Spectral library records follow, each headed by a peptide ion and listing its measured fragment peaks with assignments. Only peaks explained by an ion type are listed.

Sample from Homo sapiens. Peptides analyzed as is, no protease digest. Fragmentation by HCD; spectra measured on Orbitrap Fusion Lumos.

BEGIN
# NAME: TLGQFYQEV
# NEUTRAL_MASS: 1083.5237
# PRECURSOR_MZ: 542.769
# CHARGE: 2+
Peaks
* 118.086/74 (y1)
* 120.081/47 (F immonium)
* 136.076/79 (Y immonium)
* 187.144/90 (a2)
* 215.139/42 (b2)
* 229.118/100 (y2-H2O)
* 333.156/14 (internal GQF)
* 357.176/17 (y3-H2O)
* 400.219/22 (b4)
* 421.171/12 (internal YQE)
* 439.196/14 (internal QFY)
* 529.277/26 (b5-H2O)
* 547.288/36 (b5)
* 692.341/24 (b6-H2O)
* 710.353/13 (b6)
END
Confidence: 0.99